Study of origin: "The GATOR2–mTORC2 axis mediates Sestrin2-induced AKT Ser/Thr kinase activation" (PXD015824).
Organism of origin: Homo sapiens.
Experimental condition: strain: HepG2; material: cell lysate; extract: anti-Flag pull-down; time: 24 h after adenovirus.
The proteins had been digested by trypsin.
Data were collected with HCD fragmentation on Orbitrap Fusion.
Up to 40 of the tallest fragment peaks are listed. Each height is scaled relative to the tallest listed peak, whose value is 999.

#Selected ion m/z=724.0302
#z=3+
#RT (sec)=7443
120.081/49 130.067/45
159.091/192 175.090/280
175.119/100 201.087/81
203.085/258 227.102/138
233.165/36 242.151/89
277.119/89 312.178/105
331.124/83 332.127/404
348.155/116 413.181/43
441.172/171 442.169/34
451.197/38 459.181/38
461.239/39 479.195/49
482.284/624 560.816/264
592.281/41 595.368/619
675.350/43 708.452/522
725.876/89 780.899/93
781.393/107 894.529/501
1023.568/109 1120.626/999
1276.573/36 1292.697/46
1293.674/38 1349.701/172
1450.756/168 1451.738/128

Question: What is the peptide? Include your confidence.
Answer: MAEFLQTGGDPEWLLGLHR (99%)

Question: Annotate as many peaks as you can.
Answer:
* 120.081 = imm. F
* 159.091 = imm. W
* 175.090 = a2
* 175.119 = y1
* 201.087 = int. AE
* 203.085 = b2
* 227.102 = int. PE
* 242.151 = int. LQ
* 277.119 = int. EF
* 312.178 = y2
* 331.124 = int. TGGD
* 332.127 = b3
* 348.155 = int. AEF
* 413.181 = int. PEW
* 461.239 = int. AEFL
* 479.195 = b4
* 482.284 = y4
* 560.816 = y9^2
* 592.281 = b5
* 595.368 = y5
* 675.350 = y12^2
* 708.452 = y6
* 725.876 = y13^2
* 780.899 = y14-H2O^2
* 781.393 = y14-NH3^2
* 894.529 = y7
* 1023.568 = y8
* 1120.626 = y9
* 1349.701 = y12
* 1450.756 = y13

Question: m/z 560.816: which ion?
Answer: The ion observed at m/z 560.816 is y9^2. It represents the last 9 residues (PEWLLGLHR), charge 2+.